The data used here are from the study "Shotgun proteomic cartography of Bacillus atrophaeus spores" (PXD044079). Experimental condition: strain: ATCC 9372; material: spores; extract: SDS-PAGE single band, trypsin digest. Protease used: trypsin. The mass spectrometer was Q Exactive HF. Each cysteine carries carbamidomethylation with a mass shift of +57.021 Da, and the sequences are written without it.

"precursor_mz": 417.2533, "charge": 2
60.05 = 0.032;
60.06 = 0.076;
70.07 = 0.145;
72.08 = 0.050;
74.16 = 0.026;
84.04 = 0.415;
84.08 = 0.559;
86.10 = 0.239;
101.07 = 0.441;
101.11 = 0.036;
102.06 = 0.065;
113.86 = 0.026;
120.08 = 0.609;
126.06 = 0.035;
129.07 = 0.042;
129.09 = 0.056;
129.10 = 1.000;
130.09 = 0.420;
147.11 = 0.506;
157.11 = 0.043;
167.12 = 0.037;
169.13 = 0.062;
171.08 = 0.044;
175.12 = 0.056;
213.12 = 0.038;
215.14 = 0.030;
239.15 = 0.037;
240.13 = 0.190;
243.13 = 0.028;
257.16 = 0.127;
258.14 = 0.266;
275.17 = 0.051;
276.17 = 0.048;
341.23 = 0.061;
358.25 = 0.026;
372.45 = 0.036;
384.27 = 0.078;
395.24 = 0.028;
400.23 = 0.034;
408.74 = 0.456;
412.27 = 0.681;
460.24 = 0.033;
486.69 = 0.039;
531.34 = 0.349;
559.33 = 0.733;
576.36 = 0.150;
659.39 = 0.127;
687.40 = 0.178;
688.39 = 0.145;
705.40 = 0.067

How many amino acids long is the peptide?
7 residues in total.

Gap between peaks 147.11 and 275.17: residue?
The gap equals 128.06 and corresponds to glutamine (Q), which has a residue mass of 128.06.

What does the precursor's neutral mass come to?
Evaluating 2 × (m/z − 1.00728) gives 832.492 Da.

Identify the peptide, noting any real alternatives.
RIAAFQK [99%]

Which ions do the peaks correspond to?
y1-H2O = 129.10 | b5 = 559.33 | b4 = 412.27 | imm(F) = 120.08 | imm(K-NH3) = 84.08 | y1 = 147.11 | prec-NH3 2+ = 408.74 | imm(Q) = 101.07 | y1-NH3 = 130.09 | imm(Q-NH3) = 84.04 | a5 = 531.34 | y2-NH3 = 258.14 | imm(L/I) = 86.10 | b6 = 687.40 | y2-H2O = 257.16 | a6 = 659.39 | a4 = 384.27 | b3 = 341.23 | y2 = 275.17 | imm(K) = 101.11 | b4-NH3 = 395.24

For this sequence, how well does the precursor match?
The computed m/z is 417.2532; the error is therefore +0.2 ppm.